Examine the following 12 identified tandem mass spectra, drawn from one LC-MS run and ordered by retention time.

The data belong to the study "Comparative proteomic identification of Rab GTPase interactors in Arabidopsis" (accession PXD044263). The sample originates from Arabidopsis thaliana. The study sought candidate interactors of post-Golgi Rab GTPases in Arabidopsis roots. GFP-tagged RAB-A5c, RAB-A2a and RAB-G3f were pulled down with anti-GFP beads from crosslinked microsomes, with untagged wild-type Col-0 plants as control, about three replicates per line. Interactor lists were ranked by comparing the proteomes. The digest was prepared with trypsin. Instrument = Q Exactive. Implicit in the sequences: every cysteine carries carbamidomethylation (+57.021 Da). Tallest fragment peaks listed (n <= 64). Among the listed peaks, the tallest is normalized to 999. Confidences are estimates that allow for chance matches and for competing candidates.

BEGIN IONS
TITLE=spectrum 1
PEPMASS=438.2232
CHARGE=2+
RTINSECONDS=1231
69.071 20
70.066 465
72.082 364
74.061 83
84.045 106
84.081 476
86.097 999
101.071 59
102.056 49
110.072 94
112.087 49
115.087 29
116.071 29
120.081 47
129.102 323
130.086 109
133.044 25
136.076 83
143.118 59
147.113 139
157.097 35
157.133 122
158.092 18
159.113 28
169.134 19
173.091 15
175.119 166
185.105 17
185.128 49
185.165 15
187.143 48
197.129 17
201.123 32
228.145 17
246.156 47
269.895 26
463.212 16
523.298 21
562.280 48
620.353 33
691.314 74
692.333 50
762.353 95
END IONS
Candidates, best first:
* IAEVCQR: 0.99
Modifications: only the fixed ones; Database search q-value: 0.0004
Ions assigned: y1 +R 175.119; y3 +CQ 463.212; y4 +V 562.280; y5 +E 691.314; y6 +A 762.353; b2 +IA 185.128; y1-NH3 158.092; a2 157.133; imm(V) 72.082; imm(E-H2O) 84.045; imm(L/I) 86.097; imm(Q) 101.071; imm(E) 102.056; imm(R-NH3) 112.087; imm(C(cam)) 133.044

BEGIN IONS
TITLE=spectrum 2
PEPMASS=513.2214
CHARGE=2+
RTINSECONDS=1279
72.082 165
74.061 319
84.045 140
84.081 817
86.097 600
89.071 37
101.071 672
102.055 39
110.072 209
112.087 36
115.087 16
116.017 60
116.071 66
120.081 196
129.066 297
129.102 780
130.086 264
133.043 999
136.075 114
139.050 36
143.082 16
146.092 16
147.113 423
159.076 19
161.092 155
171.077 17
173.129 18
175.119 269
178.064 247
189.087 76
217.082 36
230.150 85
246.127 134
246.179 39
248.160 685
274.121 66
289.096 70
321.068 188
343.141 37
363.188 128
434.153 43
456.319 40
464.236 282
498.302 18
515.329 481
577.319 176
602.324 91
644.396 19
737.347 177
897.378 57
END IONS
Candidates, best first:
* GACCLTDTK: 0.99
Modifications: only the fixed ones; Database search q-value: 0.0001
Ions assigned: y1 +K 147.113; y2 +T 248.160; y3 +D 363.188; y4 +T 464.236; y5 +L 577.319; y6 +C 737.347; y7 +C 897.378; b2 +GA 129.066; b3 +C 289.096; y1-H2O 129.102; y1-NH3 130.086; y2-H2O 230.150; a2 101.071; int(CCL) 434.153; imm(T) 74.061; imm(K-NH3) 84.081; imm(L/I) 86.097; imm(C(cam)) 133.043

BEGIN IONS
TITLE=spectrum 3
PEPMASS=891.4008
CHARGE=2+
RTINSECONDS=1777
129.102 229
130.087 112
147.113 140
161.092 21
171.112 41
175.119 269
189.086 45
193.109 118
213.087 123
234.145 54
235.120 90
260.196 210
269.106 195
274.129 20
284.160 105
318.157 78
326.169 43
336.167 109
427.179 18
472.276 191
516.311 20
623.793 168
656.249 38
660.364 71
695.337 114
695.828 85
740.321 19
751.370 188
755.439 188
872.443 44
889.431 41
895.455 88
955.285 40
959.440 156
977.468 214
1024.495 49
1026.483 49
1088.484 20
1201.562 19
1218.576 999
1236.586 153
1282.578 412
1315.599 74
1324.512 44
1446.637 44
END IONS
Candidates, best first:
* TPHMSAMHNDTSPDLK: 0.99
Modifications: none; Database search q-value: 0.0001; Source protein: Hexokinase-1 (HXK1, Q42525); Organism: Arabidopsis thaliana
Ions assigned: y1 +K 147.113; y2 +L 260.196; y4 +PD 472.276; y6 +TS 660.364; y8 +ND 889.431; y9 +H 1026.483; y12 +SAM 1315.599; y13 +M 1446.637; b3 +TPH 336.167; y1-H2O 129.102; y1-NH3 130.087; b3-H2O 318.157; a2 171.112; int(PDL) 326.169; int(HMSA) 427.179

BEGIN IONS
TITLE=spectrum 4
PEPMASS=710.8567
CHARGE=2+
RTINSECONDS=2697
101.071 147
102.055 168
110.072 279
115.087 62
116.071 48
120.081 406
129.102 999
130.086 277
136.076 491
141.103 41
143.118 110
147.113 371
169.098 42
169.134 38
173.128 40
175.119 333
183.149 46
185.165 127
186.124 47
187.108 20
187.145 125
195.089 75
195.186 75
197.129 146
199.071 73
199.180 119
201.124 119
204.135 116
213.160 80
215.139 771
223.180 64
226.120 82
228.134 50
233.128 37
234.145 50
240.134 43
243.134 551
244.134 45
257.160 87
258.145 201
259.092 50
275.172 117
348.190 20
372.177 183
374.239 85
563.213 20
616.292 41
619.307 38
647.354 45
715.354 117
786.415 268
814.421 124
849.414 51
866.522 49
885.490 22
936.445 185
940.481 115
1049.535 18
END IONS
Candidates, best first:
* LEELSSDCLVQK: 0.90
Modifications: only the fixed ones; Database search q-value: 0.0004
Ions assigned: y1 +K 147.113; y2 +Q 275.172; y3 +V 374.239; y5 +CL 647.354; y7 +SD 849.414; y8 +S 936.445; y9 +L 1049.535; b2 +LE 243.134; b3 +E 372.177; y1-H2O 129.102; y1-NH3 130.086; y2-H2O 257.160; y2-NH3 258.145; a2 215.139; imm(Q) 101.071; imm(E) 102.055

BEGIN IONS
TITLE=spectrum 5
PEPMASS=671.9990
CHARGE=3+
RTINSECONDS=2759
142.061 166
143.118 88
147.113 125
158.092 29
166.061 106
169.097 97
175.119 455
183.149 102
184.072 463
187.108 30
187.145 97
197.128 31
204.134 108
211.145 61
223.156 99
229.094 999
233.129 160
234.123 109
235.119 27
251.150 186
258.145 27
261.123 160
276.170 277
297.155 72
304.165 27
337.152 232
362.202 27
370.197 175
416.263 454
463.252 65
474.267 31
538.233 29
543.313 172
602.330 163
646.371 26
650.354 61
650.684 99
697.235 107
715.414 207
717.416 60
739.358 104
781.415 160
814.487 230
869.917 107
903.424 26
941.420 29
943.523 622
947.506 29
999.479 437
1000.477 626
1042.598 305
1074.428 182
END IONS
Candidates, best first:
* FKAEDDEHVEVIQGIER: 0.99
Modifications: none; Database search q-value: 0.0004
Ions assigned: y1 +R 175.119; y2 +E 304.165; y4 +GI 474.267; y5 +Q 602.330; y6 +I 715.414; y7 +V 814.487; y8 +E 943.523; y9 +V 1042.598; y15++ 869.917; b2 +FK 276.170; y1-NH3 158.092; y8-H2O++ 463.252

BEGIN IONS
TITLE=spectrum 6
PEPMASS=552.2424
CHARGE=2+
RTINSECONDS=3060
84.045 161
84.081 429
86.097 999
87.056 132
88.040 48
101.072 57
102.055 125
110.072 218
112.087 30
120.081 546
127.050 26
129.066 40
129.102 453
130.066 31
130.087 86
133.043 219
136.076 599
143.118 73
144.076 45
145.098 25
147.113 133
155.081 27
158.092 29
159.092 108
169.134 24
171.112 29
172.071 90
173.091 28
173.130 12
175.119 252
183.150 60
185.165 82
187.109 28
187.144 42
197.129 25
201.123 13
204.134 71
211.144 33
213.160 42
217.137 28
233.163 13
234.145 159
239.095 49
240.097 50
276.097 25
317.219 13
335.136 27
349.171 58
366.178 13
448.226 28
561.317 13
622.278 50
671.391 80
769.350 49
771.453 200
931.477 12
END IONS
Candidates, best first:
* NGYFSWDSK: 0.99
Modifications: none; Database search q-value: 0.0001
Ions assigned: y1 +K 147.113; y2 +S 234.145; y3 +D 349.171; y5 +SW 622.278; y6 +F 769.350; b2 +NG 172.071; b3 +Y 335.136; y1-H2O 129.102; y1-NH3 130.087; a1 87.056; a2 144.076; imm(K-NH3) 84.081; imm(D) 88.040; imm(F) 120.081; imm(Y) 136.076; imm(W) 159.092

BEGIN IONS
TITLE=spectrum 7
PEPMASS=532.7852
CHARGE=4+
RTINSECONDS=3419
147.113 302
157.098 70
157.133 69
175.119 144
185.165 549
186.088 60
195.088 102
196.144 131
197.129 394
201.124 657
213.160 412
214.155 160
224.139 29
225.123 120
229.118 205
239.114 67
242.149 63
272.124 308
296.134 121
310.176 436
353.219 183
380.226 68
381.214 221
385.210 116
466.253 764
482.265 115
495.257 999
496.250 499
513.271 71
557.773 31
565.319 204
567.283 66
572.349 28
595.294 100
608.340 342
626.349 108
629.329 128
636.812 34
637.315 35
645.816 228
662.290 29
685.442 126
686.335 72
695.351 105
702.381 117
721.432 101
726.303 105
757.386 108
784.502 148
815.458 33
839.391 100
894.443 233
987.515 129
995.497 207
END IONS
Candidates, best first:
* QLGVDILVTGHTHQFTAYK: 0.99
Modifications: none; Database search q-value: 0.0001; Source protein: Vacuolar protein sorting-associated protein 29 (VPS29, Q9STT2); Organism: Arabidopsis thaliana
Ions assigned: y1 +K 147.113; y2 +Y 310.176; y3 +A 381.214; y4 +T 482.265; y5 +F 629.329; y6 +Q 757.386; y7 +H 894.443; y8 +T 995.497; y10++ +GH 595.294; y11++ +T 645.816; y12++ +V 695.351; b2 +QL 242.149; b5 +GVD 513.271; b6 +I 626.349; y9-H2O++ 557.773; y11-H2O++ 636.812; y12-H2O++ 686.335; b2-H2O 224.139; b2-NH3 225.123; b4-H2O 380.226; b5-H2O 495.257; b5-NH3 496.250; b6-H2O 608.340; b7-H2O 721.432; a2 214.155; int(GV) 157.098; int(LV-CO) 185.165; int(GH) 195.088; int(VT) 201.124; int(LV) 213.160; int(DI) 229.118; int(HT) 239.114; int(GVD) 272.124; int(TGH) 296.134; int(LGVD) 385.210; y11-H2O++ 13C 637.315

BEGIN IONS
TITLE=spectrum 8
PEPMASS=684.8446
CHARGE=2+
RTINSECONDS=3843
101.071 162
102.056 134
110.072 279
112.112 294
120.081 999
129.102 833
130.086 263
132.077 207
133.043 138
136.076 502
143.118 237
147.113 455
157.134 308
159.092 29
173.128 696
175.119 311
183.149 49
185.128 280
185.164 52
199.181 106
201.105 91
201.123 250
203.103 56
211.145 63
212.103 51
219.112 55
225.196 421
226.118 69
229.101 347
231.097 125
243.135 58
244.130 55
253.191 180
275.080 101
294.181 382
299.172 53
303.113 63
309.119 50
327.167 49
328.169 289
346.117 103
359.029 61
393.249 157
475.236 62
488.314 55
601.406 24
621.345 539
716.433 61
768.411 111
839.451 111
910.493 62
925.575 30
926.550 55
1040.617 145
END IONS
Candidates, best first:
* LANCAAFPMVFK: 0.99
Modifications: only the fixed ones; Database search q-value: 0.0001; Source protein: Indole glucosinolate O-methyltransferase 5 (IGMT5, Q9SRD4); Organism: Arabidopsis thaliana
Ions assigned: y1 +K 147.113; y2 +F 294.181; y3 +V 393.249; y5 +PM 621.345; y6 +F 768.411; y7 +A 839.451; y8 +A 910.493; b2 +LA 185.128; b3 +N 299.172; y1-H2O 129.102; y1-NH3 130.086; a2 157.134; int(CAA) 303.113; int(PMV) 328.169; int(ANC) 346.117; int(FPMV) 475.236; imm(F) 120.081; imm(C(cam)) 133.043

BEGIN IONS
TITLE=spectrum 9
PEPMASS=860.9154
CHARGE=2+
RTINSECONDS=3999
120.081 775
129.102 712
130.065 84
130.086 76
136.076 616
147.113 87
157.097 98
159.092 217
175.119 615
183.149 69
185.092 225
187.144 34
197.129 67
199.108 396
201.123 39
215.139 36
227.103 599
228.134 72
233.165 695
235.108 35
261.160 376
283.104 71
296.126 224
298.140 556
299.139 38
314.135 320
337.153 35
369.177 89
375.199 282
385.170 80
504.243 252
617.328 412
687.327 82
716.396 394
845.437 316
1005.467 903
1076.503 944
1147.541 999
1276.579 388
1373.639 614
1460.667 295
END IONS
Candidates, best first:
* LFSPEAACEVIEAER: 0.99
Modifications: only the fixed ones; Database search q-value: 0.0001
Ions assigned: y1 +R 175.119; y3 +AE 375.199; y4 +E 504.243; y5 +I 617.328; y6 +V 716.396; y7 +E 845.437; y8 +C 1005.467; y9 +A 1076.503; y10 +A 1147.541; y11 +E 1276.579; y12 +P 1373.639; y12++ 687.327; y13 +S 1460.667; b2 +LF 261.160; a2 233.165; int(SP-CO) 157.097; int(SP) 185.092; int(PE-CO) 199.108; int(PE) 227.103; int(FS) 235.108; int(SPE-H2O) 296.126; int(PEA) 298.140; int(SPE) 314.135; int(PEAA) 369.177; int(SPEA) 385.170; imm(F) 120.081

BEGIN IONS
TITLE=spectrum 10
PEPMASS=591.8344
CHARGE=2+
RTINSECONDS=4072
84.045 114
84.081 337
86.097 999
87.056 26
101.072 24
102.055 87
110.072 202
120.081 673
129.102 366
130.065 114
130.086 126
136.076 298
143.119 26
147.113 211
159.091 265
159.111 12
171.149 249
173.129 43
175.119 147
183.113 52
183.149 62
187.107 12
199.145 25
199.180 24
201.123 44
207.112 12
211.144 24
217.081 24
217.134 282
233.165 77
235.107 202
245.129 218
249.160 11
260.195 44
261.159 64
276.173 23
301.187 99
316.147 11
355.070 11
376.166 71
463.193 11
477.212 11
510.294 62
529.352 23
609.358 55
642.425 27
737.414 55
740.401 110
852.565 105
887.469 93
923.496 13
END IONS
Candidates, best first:
* VVPFMVSYIK: 0.99
Modifications: none; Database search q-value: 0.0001
Ions assigned: y1 +K 147.113; y2 +I 260.195; y4 +SY 510.294; y5 +V 609.358; y6 +M 740.401; y7 +F 887.469; b2 +VV 199.145; y1-H2O 129.102; y1-NH3 130.086; a2 171.149; int(VS-CO) 159.111; int(VS) 187.107; int(PF-CO) 217.134; int(PF) 245.129; int(PFM) 376.166; imm(K-NH3) 84.081; imm(L/I) 86.097; imm(F) 120.081; imm(Y) 136.076

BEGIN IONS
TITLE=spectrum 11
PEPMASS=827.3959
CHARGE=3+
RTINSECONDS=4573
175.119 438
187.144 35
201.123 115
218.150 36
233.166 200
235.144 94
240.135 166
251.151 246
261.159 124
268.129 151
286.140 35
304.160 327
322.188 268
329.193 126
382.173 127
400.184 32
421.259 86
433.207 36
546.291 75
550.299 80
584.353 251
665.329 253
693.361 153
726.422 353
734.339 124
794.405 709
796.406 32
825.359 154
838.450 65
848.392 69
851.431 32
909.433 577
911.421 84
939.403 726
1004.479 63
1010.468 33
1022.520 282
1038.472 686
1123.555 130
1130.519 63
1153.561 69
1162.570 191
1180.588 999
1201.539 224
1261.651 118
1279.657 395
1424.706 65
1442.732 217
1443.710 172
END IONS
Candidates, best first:
* IHAVEDCNVYVGTLDTFIEER: 0.99
Modifications: only the fixed ones; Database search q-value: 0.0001
Ions assigned: y1 +R 175.119; y2 +E 304.160; y3 +E 433.207; y4 +I 546.291; y5 +F 693.361; y6 +T 794.405; y7 +D 909.433; y8 +L 1022.520; y9 +T 1123.555; y10 +G 1180.588; y11 +V 1279.657; y12 +Y 1442.732; b2 +IH 251.151; b3 +A 322.188; b4 +V 421.259; b5 +E 550.299; b6 +D 665.329; b7 +C 825.359; b8 +N 939.403; b9 +V 1038.472; b10 +Y 1201.539; y10-H2O 1162.570; y11-H2O 1261.651; y12-H2O 1424.706; int(FI-CO) 233.166; int(FI) 261.159

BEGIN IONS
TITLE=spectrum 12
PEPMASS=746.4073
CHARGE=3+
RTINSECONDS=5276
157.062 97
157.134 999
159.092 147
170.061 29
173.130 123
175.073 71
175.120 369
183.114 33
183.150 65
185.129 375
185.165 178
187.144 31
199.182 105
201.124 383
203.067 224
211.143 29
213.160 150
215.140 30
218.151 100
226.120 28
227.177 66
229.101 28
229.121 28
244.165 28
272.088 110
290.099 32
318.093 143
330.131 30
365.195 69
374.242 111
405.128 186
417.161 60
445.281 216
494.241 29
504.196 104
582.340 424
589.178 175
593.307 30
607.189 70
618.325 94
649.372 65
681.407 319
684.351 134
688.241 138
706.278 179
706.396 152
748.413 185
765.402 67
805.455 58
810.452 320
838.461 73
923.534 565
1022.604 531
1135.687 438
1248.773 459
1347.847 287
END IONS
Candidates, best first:
* ALSDSSDDVVLLVLEVHAGVAK: 0.99
Modifications: none; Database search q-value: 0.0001
Ions assigned: y2 +AK 218.151; y4 +GV 374.242; y5 +A 445.281; y6 +H 582.340; y7 +V 681.407; y8 +E 810.452; y9 +L 923.534; y10 +V 1022.604; y11 +L 1135.687; y12 +L 1248.773; y13 +V 1347.847; b2 +AL 185.129; y2-NH3 201.124; a2 157.134; a3 244.165; int(SS-H2O) 157.062; int(SS) 175.073; int(VL-CO) 185.165; int(LL-CO) 199.182; int(SD) 203.067; int(VL) 213.160; int(LL) 227.177; int(EV) 229.121; int(SDS-H2O) 272.088; int(SDS) 290.099; int(SDD) 318.093; int(DDV) 330.131; int(VHAG) 365.195; int(DSSD) 405.128; int(SDDV) 417.161